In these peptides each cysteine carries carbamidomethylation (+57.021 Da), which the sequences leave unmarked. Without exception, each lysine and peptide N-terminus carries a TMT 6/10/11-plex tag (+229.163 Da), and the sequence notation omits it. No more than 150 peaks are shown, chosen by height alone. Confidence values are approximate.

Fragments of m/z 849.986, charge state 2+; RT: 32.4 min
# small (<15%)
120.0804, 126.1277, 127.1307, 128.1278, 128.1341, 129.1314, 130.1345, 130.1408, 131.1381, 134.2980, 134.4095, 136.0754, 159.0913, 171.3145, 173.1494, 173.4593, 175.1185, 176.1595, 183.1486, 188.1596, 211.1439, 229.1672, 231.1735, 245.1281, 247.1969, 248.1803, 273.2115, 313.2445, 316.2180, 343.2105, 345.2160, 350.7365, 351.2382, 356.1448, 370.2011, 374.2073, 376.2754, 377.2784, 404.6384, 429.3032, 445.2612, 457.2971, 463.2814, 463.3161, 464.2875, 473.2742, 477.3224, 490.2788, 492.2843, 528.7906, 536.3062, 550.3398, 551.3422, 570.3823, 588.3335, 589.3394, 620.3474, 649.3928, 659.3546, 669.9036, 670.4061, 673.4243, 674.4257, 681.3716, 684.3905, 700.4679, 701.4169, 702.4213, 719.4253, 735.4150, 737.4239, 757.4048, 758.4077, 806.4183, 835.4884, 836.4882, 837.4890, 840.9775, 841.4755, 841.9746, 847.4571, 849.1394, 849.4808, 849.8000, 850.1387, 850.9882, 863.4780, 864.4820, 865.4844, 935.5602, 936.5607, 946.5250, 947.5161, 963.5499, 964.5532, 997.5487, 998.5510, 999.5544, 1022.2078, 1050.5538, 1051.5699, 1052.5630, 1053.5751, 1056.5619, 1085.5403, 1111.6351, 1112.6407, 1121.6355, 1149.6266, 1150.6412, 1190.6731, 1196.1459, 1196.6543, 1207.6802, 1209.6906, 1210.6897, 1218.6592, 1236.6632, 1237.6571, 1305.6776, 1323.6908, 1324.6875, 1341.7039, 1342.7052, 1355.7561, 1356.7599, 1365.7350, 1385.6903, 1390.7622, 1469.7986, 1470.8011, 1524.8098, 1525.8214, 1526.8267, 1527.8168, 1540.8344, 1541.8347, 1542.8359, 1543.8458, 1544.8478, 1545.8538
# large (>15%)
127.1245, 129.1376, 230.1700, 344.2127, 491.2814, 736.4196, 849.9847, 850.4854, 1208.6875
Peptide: NFPIYVWSSK - very strong
PTMs: only the fixed ones
Explained intensity: 79%
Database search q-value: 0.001
Source protein: Endoplasmin (HSP90B1, P14625)
Precursor neutral mass: 1697.957 Da
Specificity: one end was not made by the enzyme
Marked peaks: 120.08 = Imm-F, 126.13 = tag reporter, 127.12 = tag reporter, 127.13 = tag reporter, 128.13 = tag reporter, 128.13 = tag reporter, 129.13 = tag reporter, 129.14 = tag reporter, 130.13 = tag reporter, 130.14 = tag reporter, 131.14 = tag reporter, 136.08 = Imm-Y, 159.09 = Imm-W, 183.15 = internal PI-CO, 211.14 = internal PI, 230.17 = whole tag, 231.17 = whole tag M+1, 245.13 = internal FP, 316.22 = a1, 344.21 = b1, 345.22 = b1 M+1, 374.21 = internal PIY, 376.28 = y1, 377.28 = y1 M+1, 473.27 = b2-H2O, 491.28 = b2, 492.28 = b2 M+1, 550.34 = y3, 551.34 = y3 M+1, 588.33 = b3, 589.34 = b3 M+1, 659.35 = internal PIYVW, 673.42 = a4, 674.43 = a4 M+1, 684.39 = b4-NH3, 701.42 = b4, 702.42 = b4 M+1, 736.42 = y4, 737.42 = y4 M+1, 835.49 = y5, 836.49 = a5, 837.49 = a5 M+1, 840.98 = p-H2O^2+, 841.48 = p-NH3^2+, 841.97 = p-NH3^2+ M+1, 847.46 = b5-NH3, 849.98 = p^2+, 850.49 = p^2+ M+1, 850.99 = p^2+ M+2, 864.48 = b5, 865.48 = b5 M+1, 935.56 = a6, 936.56 = a6 M+1, 946.53 = b6-NH3, 963.55 = b6, 964.55 = b6 M+1, 998.55 = y6, 999.55 = y6 M+1, 1111.64 = y7, 1112.64 = y7 M+1, 1121.64 = a7, 1149.63 = b7, 1190.67 = y8-H2O, 1208.69 = y8, 1209.69 = y8 M+1, 1210.69 = y8 M+2, 1218.66 = b8-H2O, 1236.66 = b8, 1237.66 = b8 M+1, 1305.68 = b9-H2O, 1323.69 = b9, 1324.69 = b9 M+1, 1355.76 = y9, 1356.76 = y9 M+1

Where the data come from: Sample: Homo sapiens. The sample was digested using trypsin. Instrument = Orbitrap Fusion; fragmentation = HCD.